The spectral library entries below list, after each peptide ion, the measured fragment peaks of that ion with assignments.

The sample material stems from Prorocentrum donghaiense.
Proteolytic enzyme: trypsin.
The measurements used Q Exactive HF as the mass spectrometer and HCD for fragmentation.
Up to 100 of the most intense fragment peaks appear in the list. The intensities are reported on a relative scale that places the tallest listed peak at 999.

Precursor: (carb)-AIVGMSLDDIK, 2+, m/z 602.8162
101.0712 216
102.0554 208
104.0531 114 M immonium
110.0714 95
112.7676 42
115.0505 114 b1
115.0858 44
120.0807 454
124.1856 47
128.9441 45
129.0658 64
129.1023 358 y1-H2O
130.0657 49
130.0860 75 y1-NH3
131.6307 47
132.0808 54
136.0751 330
140.0708 73
143.1181 198
145.4774 48
147.1124 299 y1
148.4537 42
157.1333 260
159.0762 83
159.0915 92
168.0654 83
171.1138 84
173.1285 96
175.0533 60
175.1186 245
183.1131 49
183.1490 206
183.9470 44
185.0925 163
185.1274 108
185.1647 116
187.0702 74
191.0852 52
193.5361 49
197.1278 71
199.1802 70
200.0997 59
200.1388 197 a2
201.1231 353
203.1012 347
208.8162 49
211.1446 116
215.1383 423
225.1228 81
228.1341 999 b2
231.0973 265
240.1347 88
243.1333 241
244.0907 48
244.1646 53
257.1250 95
257.1594 101
258.1443 291
260.1967 216 y2
270.1794 55 IVG internal
274.1864 62
275.1705 113
288.1195 84
288.2024 59
296.1964 47
304.3866 83
311.1711 80
327.2027 96 b3
329.1799 85
346.2066 164
375.2236 90 y3
384.2215 58 b4
403.2289 388
431.1697 60
490.2482 70 y4
503.8384 53
585.3144 84
592.6082 55
690.3658 267 y6
726.3569 62
821.4003 52 y7
839.4424 65
840.4377 76
878.4286 730 y8
974.4837 78
975.5089 72
977.4935 226 y9
1049.5619 172
How sure: good

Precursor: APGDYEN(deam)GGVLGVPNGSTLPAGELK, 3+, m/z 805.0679
105.2296 19
114.7132 18
115.0869 93
127.0510 24
129.1024 188 y1-H2O
130.0859 37 y1-NH3
147.1128 130 y1
167.0815 41
169.0970 43 b2
171.1126 43 LG internal
184.1080 83 PN-CO internal
195.5957 20
212.1023 306 PN internal
228.0975 19
251.1145 26
260.1968 176 y2
269.1231 121 PNG internal
270.1062 140 PGD internal
278.6706 19
304.3626 31
304.3975 40
311.1347 35
321.1168 27
355.1605 168 PAGE internal
356.1579 47 PNGS internal
364.1488 26
404.1584 34
421.1778 24
422.1658 78
425.2189 22
433.1699 27 PGDY internal
439.1911 26
440.1747 32
445.9382 25
446.2609 76 y4
468.2445 82 PAGEL internal
497.3210 27
504.2089 26 b5
535.2562 27
542.2904 25
552.2753 48
553.2610 41
562.2158 189 PGDYE internal
570.2881 31 PNGSTL internal
592.3173 45 y12++
596.3359 30 y6-H2O
614.3499 999 y6
616.2444 24
633.2462 43 b6
677.2349 77
727.4266 145 y7
728.4401 25
748.2739 25 b7
773.2609 22
828.4767 152 y8
844.3077 34 b9-H2O
862.3284 143 b9
863.3213 34
890.3467 80
907.3936 21
915.5178 44 y9
924.4344 27
925.4396 28
933.3865 23 a10
943.3784 89 b10-H2O
944.3701 33 b10-NH3
960.4066 81
961.3883 383 b10
972.5287 227 y10
985.4260 26
1003.4433 30
1051.5453 24
1069.5479 33 y11-NH3
1074.4713 41 b11
1086.5776 173 y11
1087.5603 49
1131.4867 196 b12
1166.6005 96 y12-NH3
1183.6252 498 y12
1230.5530 98 b13
How sure: firm

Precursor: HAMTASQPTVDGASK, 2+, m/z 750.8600
101.0711 10 Q immonium
110.0714 670 H immonium
129.1020 119 y1-H2O
130.0860 44 y1-NH3
136.0866 37
138.0657 42
147.1124 97 y1
164.0814 33
171.1126 23 PT-CO internal
175.1183 49
181.1083 349 a2
192.0765 23
199.1078 20 PT internal
209.1029 999 b2
216.0971 18 SQ internal
216.1335 43 y2-H2O
234.1440 150 y2
280.1684 10
290.1600 70
304.3714 13
305.1812 12 y3
308.1713 59
322.1327 242 b3-H2O
340.1429 96 b3
362.2024 185 y4
363.2102 15
379.2079 20
402.2468 22
413.2008 59 PTVD internal
423.1790 67 b4-H2O
441.1904 50 b4
477.2296 106 y5
484.2313 21 a5
494.2143 38 b5-H2O
504.2478 10
512.2260 49 b5
541.2600 24 PTVDGA internal
576.2938 41 y6
581.2460 33 b6-H2O
599.2611 37 b6
610.2850 12
616.2836 24
686.3761 27
709.3079 72 b7-H2O
718.8574 20
727.3168 108 b7
733.3513 24
741.8585 25 precursor-H2O++
742.3544 30 precursor-H2O++ 13C
756.3859 36 y8-H2O
774.3977 256 y8
885.4329 23 y9-NH3
907.4119 11 b9-H2O
931.4374 10
989.4850 83 y10
1058.5317 20
1060.5175 60 y11
1122.5050 19
1129.5513 41
1139.5120 11 b11
1161.5757 101 y12
1193.5546 24
1228.6294 36
1274.6024 19 y13-H2O
1292.6145 191 y13
1299.6688 12
1363.6461 71 y14
How sure: firm

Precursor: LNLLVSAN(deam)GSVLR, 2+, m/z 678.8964
104.1343 33
120.0811 52
126.1228 30
129.1024 46
136.0750 384
167.2586 38
175.1186 132 y1
183.1125 48
199.1791 40 LL-CO internal
200.1387 47 a2
211.1070 56 b2-NH3
219.1490 43
227.1752 48 LL internal
228.1335 999 b2
249.1585 598
252.1327 33
261.1550 40
277.1540 361
296.1948 43
298.2104 32
304.3699 126
304.4075 38
341.2169 511 b3
382.1281 31
440.2870 46 NLLV internal
531.3240 426 y5
535.8524 32
545.0895 31
646.3483 213 y6
717.3862 108 y7
778.8555 35
804.4166 390 y8
833.4379 121
903.4861 440 y9
980.4933 47
1016.5652 127 y10
1079.5687 56
1080.5803 61
How sure: firm